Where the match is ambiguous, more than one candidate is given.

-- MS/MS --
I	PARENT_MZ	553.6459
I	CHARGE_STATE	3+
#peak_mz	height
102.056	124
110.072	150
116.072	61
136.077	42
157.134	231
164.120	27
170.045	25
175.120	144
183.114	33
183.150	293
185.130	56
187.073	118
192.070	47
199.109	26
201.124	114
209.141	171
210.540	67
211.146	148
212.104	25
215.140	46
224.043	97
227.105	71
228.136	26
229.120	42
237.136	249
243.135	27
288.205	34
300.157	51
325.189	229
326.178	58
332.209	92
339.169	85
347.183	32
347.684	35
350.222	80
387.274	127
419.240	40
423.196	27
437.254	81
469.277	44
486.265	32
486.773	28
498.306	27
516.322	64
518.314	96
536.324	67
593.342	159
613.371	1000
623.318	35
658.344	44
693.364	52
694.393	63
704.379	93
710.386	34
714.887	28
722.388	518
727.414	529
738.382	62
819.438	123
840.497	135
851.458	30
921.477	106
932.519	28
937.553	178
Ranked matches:
#1 HVLSVGEPLNPEVIR: 0.99
Modified residues: none
Formula: C74H123N21O22
Theoretical neutral mass: 1657.9152 Da
Error: +0.4 ppm
Explained intensity: 80%
From protein: Acetyl-coenzyme A synthetase (acsA, P39062)
Location: 328-342
Neutral mass: 1657.916 Da
What each peak is: imm(E) 102.06, imm(H) 110.07, y1 175.12, LS-18 internal 183.11, PL-28 internal 183.15, GE internal 187.07, EP-28 internal 199.11, LS internal 201.12, a2 209.14, PL internal 211.15, NP internal 212.10, EP internal 227.11, LN internal 228.14, EV internal 229.12, b2 237.14, y2 288.21, PLN internal 325.19, b3-18 332.21, b3 350.22, y3 387.27, b4-18 419.24, b4 437.25, y8^2+ 469.28, y4-18 498.31, y4 516.32, b5-18 518.31, b5 536.32, b6 593.34, y5 613.37, a7 694.39, b7-18 704.38, y6-17 710.39, b7 722.39, y6 727.41, b8 819.44, y7 840.50, b9 932.52, y8 937.55

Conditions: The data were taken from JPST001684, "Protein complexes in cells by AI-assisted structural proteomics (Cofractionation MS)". The analysed material came from Bacillus subtilis subsp. subtilis str. 168. The sample: strain: 168. Proteins were digested with trypsin. Measurements were performed with Q Exactive as the instrument.